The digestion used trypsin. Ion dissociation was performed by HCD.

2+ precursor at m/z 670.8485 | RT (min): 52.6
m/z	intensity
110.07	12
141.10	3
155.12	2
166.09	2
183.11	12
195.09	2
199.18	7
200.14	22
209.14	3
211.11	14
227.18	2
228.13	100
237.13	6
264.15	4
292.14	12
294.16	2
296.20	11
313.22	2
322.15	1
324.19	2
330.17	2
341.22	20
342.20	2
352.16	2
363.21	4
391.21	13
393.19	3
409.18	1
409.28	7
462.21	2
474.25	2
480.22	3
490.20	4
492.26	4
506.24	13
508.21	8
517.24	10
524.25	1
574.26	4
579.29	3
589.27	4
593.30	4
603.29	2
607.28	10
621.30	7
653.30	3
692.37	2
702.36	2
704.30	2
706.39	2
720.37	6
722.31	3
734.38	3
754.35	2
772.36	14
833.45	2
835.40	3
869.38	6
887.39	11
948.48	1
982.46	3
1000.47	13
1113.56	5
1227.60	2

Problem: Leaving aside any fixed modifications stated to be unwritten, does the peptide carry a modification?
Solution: Nope.

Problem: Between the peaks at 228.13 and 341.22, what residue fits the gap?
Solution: It works out to 113.09, which fits leucine or isoleucine (L/I) (residue mass 113.08).

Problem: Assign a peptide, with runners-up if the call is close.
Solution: INIIDTPGHVDF
ID confidence: 99%
Also possible: nothing close

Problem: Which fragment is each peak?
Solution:
m/z 228.13: b2
m/z 200.14: a2
m/z 341.22: b3
m/z 772.36: y7
m/z 211.11: b2-NH3
m/z 391.21: PGHV internal
m/z 506.24: PGHVD internal
m/z 1000.47: y9
m/z 292.14: PGH internal
m/z 110.07: Imm-H
m/z 887.39: y8
m/z 517.24: y4
m/z 199.18: II-CO internal
m/z 869.38: y8-H2O
m/z 237.13: HV internal
m/z 1113.56: y10
m/z 574.26: y5
m/z 393.19: TPGH internal
m/z 982.46: y9-H2O
m/z 209.14: HV-CO internal
m/z 653.30: y6-H2O
m/z 352.16: HVD internal
m/z 195.09: GH internal
m/z 754.35: y7-H2O
m/z 227.18: II internal
m/z 313.22: a3
m/z 1227.60: y11
m/z 166.09: y1
m/z 294.16: GHV internal
m/z 324.19: b3-NH3
m/z 330.17: IDT internal
m/z 342.20: IID internal
m/z 409.18: GHVD internal

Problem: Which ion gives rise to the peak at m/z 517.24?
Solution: m/z 517.24 is y4: the last 4 residues (HVDF), charge 1+.

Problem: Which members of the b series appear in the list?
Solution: b2 and b3.